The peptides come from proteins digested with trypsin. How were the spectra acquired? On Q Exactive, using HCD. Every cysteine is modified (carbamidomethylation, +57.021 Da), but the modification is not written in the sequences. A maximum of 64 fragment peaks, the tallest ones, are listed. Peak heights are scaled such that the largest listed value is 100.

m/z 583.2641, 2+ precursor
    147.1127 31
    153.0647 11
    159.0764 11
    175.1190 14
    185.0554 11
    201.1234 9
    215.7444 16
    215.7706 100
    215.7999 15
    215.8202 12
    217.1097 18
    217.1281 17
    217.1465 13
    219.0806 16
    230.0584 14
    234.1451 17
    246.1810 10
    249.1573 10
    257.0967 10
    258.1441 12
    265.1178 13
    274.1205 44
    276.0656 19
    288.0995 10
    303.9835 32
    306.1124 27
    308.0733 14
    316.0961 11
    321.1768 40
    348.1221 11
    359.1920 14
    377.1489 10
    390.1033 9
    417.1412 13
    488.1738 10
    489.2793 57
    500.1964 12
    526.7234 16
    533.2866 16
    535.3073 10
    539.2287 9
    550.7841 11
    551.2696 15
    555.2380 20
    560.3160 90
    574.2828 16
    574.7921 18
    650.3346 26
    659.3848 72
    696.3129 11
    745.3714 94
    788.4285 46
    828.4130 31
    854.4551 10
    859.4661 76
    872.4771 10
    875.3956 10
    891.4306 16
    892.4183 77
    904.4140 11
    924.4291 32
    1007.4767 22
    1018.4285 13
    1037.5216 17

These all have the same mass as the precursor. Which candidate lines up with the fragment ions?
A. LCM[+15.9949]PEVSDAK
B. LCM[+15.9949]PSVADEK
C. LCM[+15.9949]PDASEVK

(C)

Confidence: 99%
Labelled peaks: [(147.1127, "y1"), (246.1810, "y2"), (258.1441, "y5-H2O 2+"), (274.1205, "b2"), (500.1964, "b4-H2O"), (526.7234, "y9 2+"), (533.2866, "y5"), (551.2696, "precursor-CH4SO 2+"), (745.3714, "y7"), (828.4130, "y8-CH4SO"), (892.4183, "y8")]